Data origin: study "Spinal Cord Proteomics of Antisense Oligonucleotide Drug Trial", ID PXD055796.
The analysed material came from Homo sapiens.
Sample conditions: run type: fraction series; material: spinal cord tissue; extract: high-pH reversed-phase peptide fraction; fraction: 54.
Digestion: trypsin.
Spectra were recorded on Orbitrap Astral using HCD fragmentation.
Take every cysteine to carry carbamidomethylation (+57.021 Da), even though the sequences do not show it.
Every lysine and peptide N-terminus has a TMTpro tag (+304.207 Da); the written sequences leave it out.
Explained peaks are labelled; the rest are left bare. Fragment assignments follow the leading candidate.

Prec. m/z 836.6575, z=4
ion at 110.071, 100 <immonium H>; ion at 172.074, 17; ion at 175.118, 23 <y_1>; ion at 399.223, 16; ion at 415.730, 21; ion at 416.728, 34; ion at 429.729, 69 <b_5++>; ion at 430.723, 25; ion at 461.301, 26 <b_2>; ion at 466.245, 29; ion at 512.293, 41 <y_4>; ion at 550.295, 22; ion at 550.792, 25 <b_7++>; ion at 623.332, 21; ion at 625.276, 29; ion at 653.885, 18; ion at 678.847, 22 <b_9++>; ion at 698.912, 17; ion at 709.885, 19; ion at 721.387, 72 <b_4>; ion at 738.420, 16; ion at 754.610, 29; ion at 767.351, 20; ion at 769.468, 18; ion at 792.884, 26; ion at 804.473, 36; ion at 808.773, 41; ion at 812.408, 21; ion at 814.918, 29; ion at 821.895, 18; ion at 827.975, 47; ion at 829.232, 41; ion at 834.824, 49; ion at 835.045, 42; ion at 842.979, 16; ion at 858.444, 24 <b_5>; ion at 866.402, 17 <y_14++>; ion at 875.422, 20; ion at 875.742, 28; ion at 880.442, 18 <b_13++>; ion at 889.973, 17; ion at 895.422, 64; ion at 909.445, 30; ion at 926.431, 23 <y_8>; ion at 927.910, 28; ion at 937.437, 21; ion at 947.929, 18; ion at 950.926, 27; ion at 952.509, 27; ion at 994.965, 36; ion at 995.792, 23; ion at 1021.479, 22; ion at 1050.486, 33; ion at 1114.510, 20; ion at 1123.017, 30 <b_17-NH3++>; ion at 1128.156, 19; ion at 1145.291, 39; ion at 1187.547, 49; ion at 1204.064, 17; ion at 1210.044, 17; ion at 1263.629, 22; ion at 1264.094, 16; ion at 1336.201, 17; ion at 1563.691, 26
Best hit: GVMEHLEQQAQGFPEEFRDSPDVTHR - 90%
Modified residues: only the fixed ones
Precursor error: -0.1 ppm
Explained intensity: 27%
Backbone bonds with an ion: 10 of 25
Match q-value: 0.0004
From protein: Spectrin beta chain, erythrocytic (SPTB, P11277)